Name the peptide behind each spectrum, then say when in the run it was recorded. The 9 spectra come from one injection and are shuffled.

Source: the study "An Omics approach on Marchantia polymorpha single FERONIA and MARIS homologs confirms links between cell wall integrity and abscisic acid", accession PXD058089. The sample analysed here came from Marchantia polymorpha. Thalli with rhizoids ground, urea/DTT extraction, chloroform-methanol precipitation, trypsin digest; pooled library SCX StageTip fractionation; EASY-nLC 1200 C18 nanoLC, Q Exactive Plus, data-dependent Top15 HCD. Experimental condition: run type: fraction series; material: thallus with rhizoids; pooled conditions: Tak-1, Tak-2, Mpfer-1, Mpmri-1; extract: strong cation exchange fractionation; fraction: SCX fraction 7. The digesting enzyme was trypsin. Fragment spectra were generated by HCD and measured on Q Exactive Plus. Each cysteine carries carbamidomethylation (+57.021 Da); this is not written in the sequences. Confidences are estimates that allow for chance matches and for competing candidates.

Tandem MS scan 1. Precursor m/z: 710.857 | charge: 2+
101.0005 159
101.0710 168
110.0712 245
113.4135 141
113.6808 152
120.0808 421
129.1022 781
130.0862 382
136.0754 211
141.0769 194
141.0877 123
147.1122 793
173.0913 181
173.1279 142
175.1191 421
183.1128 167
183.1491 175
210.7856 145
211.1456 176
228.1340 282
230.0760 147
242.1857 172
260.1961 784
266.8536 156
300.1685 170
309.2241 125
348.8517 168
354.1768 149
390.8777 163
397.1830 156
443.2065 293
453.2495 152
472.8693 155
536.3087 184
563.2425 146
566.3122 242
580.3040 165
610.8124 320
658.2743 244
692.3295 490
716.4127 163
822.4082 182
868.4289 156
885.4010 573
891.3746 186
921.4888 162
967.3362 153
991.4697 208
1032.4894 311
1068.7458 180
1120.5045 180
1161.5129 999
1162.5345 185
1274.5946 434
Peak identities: y1 = 147.1122; y2 = 260.1961; y4 = 536.3087; y10++ = 610.8124; b6 = 658.2743; b8 = 885.4010; b8++ = 443.2065; b10 = 1161.5129; b11 = 1274.5946; y1-H2O = 129.1022; y1-NH3 = 130.0862; y2-H2O = 242.1857; b4-NH3 = 397.1830; a2 = 173.0913; internal QV = 228.1340; immonium Q = 101.0710; immonium F = 120.0808
Proposed peptide: AEGREDQVFELK
Posterior probability: 99%
RT: 50.6 min

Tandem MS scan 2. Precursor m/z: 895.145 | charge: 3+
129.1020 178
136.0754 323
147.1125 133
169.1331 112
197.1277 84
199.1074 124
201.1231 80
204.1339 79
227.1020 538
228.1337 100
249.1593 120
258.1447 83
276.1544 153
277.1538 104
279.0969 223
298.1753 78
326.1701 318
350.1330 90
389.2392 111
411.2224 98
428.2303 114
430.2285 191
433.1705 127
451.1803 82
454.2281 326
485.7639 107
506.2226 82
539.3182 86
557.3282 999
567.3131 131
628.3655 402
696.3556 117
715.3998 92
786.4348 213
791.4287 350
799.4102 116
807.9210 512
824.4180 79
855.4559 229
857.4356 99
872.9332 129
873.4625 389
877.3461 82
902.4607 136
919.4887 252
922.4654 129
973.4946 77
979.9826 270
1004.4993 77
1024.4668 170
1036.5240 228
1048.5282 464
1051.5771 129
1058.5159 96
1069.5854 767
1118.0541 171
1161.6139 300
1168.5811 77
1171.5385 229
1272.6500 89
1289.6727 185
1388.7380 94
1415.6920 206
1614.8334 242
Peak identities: y1 = 147.1125; y2 = 276.1544; y3 = 389.2392; y6 = 628.3655; y7 = 791.4287; y8 = 919.4887; y9 = 1048.5282; y10 = 1161.6139; y11 = 1289.6727; y12 = 1388.7380; y14 = 1614.8334; y14++ = 807.9210; b2 = 201.1231; b5 = 557.3282; b7 = 715.3998; b8 = 786.4348; b9 = 873.4625; b10++ = 485.7639; b11 = 1069.5854; y1-H2O = 129.1020; y2-H2O = 258.1447; y8-NH3 = 902.4607; y11-NH3 = 1272.6500; y14-NH3++ = 799.4102; b5-H2O = 539.3182; b9-H2O = 855.4559; b9-H2O++ = 428.2303; b11-H2O = 1051.5771; internal PV-CO = 169.1331; internal PV = 197.1277; internal PE-CO = 199.1074; internal PE = 227.1020; internal VQ = 228.1337; internal VPE = 326.1701; internal PALE = 411.2224; internal PEVQ = 454.2281; internal PEVQL = 567.3131; internal PEVQLE = 696.3556; immonium Y = 136.0754
Proposed peptide: LSDKLSAASPVPEVQLEQYAPALEK
Posterior probability: 99%
Another precursor seems to contribute: YDATYIDVSNKPQWFLEANPEGK [z=3] - y2 = 204.1339; b2 = 279.0969; b3 = 350.1330; y4 = 430.2285; b4 = 451.1803; y8 = 857.4356; y9 = 1004.4993; y12 = 1415.6920
RT: 84.1 min

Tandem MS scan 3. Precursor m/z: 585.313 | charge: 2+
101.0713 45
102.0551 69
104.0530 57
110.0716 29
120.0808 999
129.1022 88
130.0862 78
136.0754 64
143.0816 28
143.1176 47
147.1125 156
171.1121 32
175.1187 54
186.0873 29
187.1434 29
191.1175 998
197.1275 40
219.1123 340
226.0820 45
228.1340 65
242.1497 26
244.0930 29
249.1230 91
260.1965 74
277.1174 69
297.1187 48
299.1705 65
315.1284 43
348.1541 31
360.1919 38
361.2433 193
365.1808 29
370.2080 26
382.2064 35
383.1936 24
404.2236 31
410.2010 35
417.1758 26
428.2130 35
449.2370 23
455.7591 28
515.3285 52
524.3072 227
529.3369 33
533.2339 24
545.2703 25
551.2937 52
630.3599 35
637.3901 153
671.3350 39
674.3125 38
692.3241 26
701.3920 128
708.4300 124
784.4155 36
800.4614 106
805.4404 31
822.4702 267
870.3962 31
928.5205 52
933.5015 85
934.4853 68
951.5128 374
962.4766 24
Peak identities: y1 = 147.1125; y2 = 260.1965; y3 = 361.2433; y4 = 524.3072; y5 = 637.3901; y6 = 708.4300; y7 = 822.4702; y8 = 951.5128; b2 = 219.1123; b3 = 348.1541; b5 = 533.2339; y1-H2O = 129.1022; y1-NH3 = 130.0862; y7-NH3 = 805.4404; y8-H2O = 933.5015; y8-NH3 = 934.4853; a2 = 191.1175; internal NA = 186.0873; internal EN-H2O = 226.0820; internal EN = 244.0930; internal FE-CO = 249.1230; internal FE = 277.1174; internal ENA-H2O = 297.1187; internal NAL = 299.1705; internal ENA = 315.1284; internal ENAL = 428.2130; internal ALYT = 449.2370; immonium E = 102.0551; immonium F = 120.0808; immonium Y = 136.0754
Proposed peptide: AFENALYTIK
Posterior probability: 99%
Another precursor seems to contribute: AAVQVADILNR [z=2] - b2 = 143.0816; y1 = 175.1187; b3 = 242.1497; b4 = 370.2080; y4 = 515.3285; y5 = 630.3599; y6 = 701.3920; y7 = 800.4614; y8 = 928.5205
RT: 72.8 min

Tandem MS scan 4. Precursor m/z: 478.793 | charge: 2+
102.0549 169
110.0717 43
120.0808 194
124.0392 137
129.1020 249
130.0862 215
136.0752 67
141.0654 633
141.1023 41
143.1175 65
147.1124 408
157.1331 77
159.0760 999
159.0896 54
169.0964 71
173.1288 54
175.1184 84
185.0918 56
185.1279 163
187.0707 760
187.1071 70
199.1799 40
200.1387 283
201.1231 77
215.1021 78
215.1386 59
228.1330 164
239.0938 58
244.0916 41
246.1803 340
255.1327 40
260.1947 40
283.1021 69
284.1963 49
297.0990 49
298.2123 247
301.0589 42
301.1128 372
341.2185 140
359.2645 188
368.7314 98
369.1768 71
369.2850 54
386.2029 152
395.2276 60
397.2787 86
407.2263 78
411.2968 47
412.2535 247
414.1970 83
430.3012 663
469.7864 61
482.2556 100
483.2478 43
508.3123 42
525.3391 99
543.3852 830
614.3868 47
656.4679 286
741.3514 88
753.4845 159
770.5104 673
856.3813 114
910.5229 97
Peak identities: y1 = 147.1124; y2 = 246.1803; y3 = 359.2645; y4 = 430.3012; y5 = 543.3852; y6 = 656.4679; y7 = 770.5104; b2 = 187.0707; b3 = 301.1128; b4 = 414.1970; y1-H2O = 129.1020; y1-NH3 = 130.0862; y7-NH3 = 753.4845; b3-H2O = 283.1021; a2 = 159.0760; a4 = 386.2029; precursor-H2O++ = 469.7864; internal IA-CO = 157.1331; internal IA = 185.1279; internal NL-CO = 200.1387; internal NL = 228.1330; internal EN = 244.0916; internal ALV = 284.1963; internal LIA = 298.2123; internal NLI = 341.2185; internal IALV = 397.2787; internal LIAL = 411.2968; internal NLIA = 412.2535; immonium E = 102.0549
Proposed peptide: GENLIALVK
Posterior probability: 99%
RT: 73.9 min

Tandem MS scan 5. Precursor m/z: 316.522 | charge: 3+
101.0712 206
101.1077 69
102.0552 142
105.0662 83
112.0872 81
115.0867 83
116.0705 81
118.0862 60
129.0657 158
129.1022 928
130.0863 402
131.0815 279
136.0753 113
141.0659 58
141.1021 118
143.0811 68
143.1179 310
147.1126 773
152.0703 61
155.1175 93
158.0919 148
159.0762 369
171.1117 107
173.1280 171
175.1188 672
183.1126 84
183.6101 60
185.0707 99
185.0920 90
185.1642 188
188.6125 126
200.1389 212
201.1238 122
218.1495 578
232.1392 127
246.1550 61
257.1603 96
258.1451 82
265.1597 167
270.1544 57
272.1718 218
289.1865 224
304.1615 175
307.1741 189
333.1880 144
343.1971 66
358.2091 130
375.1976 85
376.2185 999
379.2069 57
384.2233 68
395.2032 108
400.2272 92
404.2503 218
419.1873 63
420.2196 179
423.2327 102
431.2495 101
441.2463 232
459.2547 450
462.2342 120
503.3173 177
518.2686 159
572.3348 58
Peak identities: y1 = 147.1126; y2 = 218.1495; y3 = 289.1865; y4 = 376.2185; y4++ = 188.6125; b2 = 200.1389; b5 = 459.2547; b6 = 572.3348; y1-H2O = 129.1022; y1-NH3 = 130.0863; y2-NH3 = 201.1238; y4-H2O = 358.2091; b2-NH3 = 183.1126; b4-H2O = 384.2233; b5-H2O = 441.2463; a1 = 101.1077; internal GIS = 258.1451; internal ISAA = 343.1971
Proposed peptide: KATTGISAAK
Posterior probability: 99%
RT: 6.0 min

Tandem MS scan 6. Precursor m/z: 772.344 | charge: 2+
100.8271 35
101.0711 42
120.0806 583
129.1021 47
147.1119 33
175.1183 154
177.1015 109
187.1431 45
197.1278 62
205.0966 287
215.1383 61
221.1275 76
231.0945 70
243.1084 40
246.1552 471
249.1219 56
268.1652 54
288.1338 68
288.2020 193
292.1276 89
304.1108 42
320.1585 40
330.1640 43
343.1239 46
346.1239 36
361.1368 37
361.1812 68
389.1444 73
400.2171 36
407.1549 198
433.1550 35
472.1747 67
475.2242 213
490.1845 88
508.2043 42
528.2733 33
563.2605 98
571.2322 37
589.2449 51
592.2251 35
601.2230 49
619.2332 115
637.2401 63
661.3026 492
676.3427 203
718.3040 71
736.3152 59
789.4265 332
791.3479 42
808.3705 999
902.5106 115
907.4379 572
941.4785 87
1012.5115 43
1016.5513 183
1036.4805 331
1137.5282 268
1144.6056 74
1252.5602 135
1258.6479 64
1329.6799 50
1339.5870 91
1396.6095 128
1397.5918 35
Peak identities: y1 = 175.1183; y2 = 246.1552; y3 = 361.1812; y4 = 475.2242; y5 = 661.3026; y6 = 808.3705; y7 = 907.4379; y8 = 1036.4805; y9 = 1137.5282; y10 = 1252.5602; y11 = 1339.5870; y12 = 1396.6095; b2 = 205.0966; b3 = 292.1276; b4 = 407.1549; b5 = 508.2043; b6 = 637.2401; b7 = 736.3152; y6-NH3 = 791.3479; b4-H2O = 389.1444; b6-H2O = 619.2332; b7-H2O = 718.3040; a2 = 177.1015; internal TE = 231.0945; internal SDT = 304.1108; internal TEV = 330.1640; internal DTE = 346.1239; internal GSDT = 361.1368; internal SDTE = 433.1550; immonium F = 120.0806
Proposed peptide: FGSDTEVFWNDAR
Posterior probability: 99%
Another precursor seems to contribute: LTANQNIILCDIR [z=2] - b2 = 215.1383; y2 = 288.2020; b4 = 400.2171; b5 = 528.2733; y4 = 563.2605; y5 = 676.3427; y6 = 789.4265; y7 = 902.5106; y8 = 1016.5513; y9 = 1144.6056; y10 = 1258.6479
RT: 78.4 min

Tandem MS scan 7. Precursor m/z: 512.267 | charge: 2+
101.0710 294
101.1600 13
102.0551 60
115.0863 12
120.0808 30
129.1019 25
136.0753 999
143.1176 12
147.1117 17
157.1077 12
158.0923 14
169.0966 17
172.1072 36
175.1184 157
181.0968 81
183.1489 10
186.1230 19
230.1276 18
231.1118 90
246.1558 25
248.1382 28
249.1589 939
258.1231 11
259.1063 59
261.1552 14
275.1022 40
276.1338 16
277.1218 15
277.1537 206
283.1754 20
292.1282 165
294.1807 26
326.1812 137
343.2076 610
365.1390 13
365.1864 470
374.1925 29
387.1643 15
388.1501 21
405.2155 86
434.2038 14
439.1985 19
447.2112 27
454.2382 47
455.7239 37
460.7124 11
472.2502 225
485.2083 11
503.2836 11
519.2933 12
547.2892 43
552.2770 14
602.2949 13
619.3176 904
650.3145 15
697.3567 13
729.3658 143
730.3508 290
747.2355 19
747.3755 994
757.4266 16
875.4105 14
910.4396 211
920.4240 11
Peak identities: y1 = 175.1184; y2 = 246.1558; y3 = 343.2076; y4 = 472.2502; y5 = 619.3176; y6 = 747.3755; y6++ = 374.1925; y7 = 910.4396; y7++ = 455.7239; b2 = 277.1537; b3 = 405.2155; b4 = 552.2770; y1-H2O = 157.1077; y1-NH3 = 158.0923; y3-NH3 = 326.1812; y4-H2O = 454.2382; y5-NH3 = 602.2949; y6-H2O = 729.3658; y6-NH3 = 730.3508; y6-H2O++ = 365.1864; y7-NH3++ = 447.2112; a2 = 249.1589; internal PA = 169.0966; internal QF-CO = 248.1382; internal QF = 276.1338; internal YQ = 292.1282; internal YQF = 439.1985; immonium Q = 101.0710; immonium E = 102.0551; immonium F = 120.0808; immonium Y = 136.0753
Proposed peptide: LYQFEPAR
Posterior probability: 99%
Another precursor seems to contribute: KASM[Oxidation]IPLQM[Oxidation]ELGGK [z=3] - y1 = 147.1117; y3 = 261.1552; b4 = 434.2038; y5 = 503.2836; b5 = 547.2892; y6 = 650.3145; b7 = 757.4266
RT: 51.9 min

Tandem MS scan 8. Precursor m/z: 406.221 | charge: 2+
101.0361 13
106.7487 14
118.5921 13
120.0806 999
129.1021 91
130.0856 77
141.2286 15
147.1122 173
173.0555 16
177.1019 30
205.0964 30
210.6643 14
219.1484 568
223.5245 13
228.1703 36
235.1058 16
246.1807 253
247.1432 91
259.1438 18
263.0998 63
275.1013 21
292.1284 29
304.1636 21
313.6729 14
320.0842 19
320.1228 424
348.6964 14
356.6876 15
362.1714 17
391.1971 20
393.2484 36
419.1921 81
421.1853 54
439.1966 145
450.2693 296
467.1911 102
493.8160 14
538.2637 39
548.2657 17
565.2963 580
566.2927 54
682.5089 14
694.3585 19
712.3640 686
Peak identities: y1 = 147.1122; y2 = 246.1807; y3 = 393.2484; y4 = 450.2693; y5 = 565.2963; y6 = 712.3640; y6++ = 356.6876; b2 = 247.1432; b3 = 362.1714; b4 = 419.1921; y1-H2O = 129.1021; y1-NH3 = 130.0856; y2-H2O = 228.1703; y5-NH3 = 548.2657; y6-H2O = 694.3585; a2 = 219.1484; a4 = 391.1971; internal DG = 173.0555; internal GF-CO = 177.1019; internal GF = 205.0964; internal FD-CO = 235.1058; internal FD = 263.0998; internal GFV = 304.1636; internal FDG = 320.1228; internal FDGF = 467.1911; immonium F = 120.0806
Proposed peptide: VFDGFVK
Posterior probability: 99%
RT: 58.4 min

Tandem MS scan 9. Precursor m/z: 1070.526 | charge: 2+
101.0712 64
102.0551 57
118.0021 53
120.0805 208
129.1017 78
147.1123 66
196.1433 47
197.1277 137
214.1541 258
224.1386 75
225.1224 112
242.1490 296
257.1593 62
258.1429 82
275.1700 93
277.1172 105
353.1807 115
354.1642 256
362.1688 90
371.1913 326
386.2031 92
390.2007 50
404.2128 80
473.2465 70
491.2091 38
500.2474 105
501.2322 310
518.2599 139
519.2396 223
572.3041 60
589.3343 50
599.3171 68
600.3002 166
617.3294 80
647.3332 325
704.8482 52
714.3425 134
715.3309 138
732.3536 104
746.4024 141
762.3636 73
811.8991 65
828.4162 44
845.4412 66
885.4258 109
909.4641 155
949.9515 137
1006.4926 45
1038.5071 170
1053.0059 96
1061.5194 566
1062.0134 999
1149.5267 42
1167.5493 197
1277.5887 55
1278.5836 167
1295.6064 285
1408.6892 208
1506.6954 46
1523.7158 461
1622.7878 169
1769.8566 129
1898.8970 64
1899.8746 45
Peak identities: y1 = 147.1123; y2 = 275.1700; y3 = 404.2128; y4 = 519.2396; y5 = 647.3332; y6 = 746.4024; y7 = 909.4641; y8 = 1038.5071; y9 = 1167.5493; y10 = 1295.6064; y11 = 1408.6892; y11++ = 704.8482; y12 = 1523.7158; y12++ = 762.3636; y13 = 1622.7878; y13++ = 811.8991; y14 = 1769.8566; y14++ = 885.4258; y15 = 1898.8970; y15++ = 949.9515; y16++ = 1006.4926; b2 = 242.1490; b3 = 371.1913; b4 = 518.2599; b5 = 617.3294; b6 = 732.3536; b7 = 845.4412; y1-H2O = 129.1017; y2-H2O = 257.1593; y2-NH3 = 258.1429; y3-H2O = 386.2031; y10-H2O = 1277.5887; y10-NH3 = 1278.5836; y12-NH3 = 1506.6954; b2-H2O = 224.1386; b2-NH3 = 225.1224; b3-H2O = 353.1807; b3-NH3 = 354.1642; b4-H2O = 500.2474; b4-NH3 = 501.2322; b5-H2O = 599.3171; b5-NH3 = 600.3002; b6-H2O = 714.3425; b6-NH3 = 715.3309; b7-NH3 = 828.4162; a1 = 101.0712; a2 = 214.1541; a5 = 589.3343; precursor-H2O++ = 1061.5194; precursor-NH3++ = 1062.0134; internal EF = 277.1172; internal FVD = 362.1688; internal LEF = 390.2007; internal EFVD = 491.2091; immonium E = 102.0551; immonium F = 120.0805
Proposed peptide: QLEFVDIQEEYVKDEQK
Posterior probability: 99%
RT: 79.7 min